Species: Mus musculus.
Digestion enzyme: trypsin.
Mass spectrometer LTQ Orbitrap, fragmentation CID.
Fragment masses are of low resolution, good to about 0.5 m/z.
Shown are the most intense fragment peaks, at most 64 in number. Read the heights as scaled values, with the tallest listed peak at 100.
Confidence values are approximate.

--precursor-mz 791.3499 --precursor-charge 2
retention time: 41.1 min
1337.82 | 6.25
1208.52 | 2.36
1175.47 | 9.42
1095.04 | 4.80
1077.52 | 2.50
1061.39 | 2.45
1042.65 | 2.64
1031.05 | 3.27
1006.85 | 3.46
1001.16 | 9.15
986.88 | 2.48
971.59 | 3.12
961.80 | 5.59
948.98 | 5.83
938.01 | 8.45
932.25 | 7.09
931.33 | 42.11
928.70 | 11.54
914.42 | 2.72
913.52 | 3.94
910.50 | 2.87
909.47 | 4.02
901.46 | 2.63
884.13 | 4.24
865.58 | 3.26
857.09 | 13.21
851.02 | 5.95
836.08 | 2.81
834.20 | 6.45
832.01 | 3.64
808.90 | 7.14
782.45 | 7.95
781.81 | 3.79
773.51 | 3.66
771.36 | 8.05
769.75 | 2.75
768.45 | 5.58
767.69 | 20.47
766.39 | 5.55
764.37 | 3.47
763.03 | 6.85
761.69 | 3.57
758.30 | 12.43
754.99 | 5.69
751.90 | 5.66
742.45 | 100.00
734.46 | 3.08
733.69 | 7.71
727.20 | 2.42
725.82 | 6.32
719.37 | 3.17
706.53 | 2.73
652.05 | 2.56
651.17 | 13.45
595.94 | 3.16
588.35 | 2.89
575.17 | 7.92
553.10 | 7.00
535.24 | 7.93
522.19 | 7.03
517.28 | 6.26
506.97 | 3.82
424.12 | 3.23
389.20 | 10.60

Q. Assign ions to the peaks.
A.
389.20 y3 +LEK
575.17 y5 +SV
931.33 y8 +PQM
1175.47 y10 +DE
522.19 b4
651.17 b5 +E
913.52 y8-H2O
424.12 b4-H3PO4
553.10 b5-H3PO4
909.47 b8-H3PO4
1208.52 b11-H3PO4
742.45 parent-H3PO4(2+)
652.05 b5+i
910.50 b8-H3PO4+i
932.25 y8+i

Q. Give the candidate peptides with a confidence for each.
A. (-17.03)-QKS(+79.97)DEPQMSVLEK
Match confidence: 0.99
Also possible: none

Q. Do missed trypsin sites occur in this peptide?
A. 1 skipped, after K2.

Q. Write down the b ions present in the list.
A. b4 and b5.

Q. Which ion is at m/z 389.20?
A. For m/z 389.20, the assignment is y3: the last 3 residues (LEK), charge 1+.

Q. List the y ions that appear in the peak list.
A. y3, y5, y8 and y10.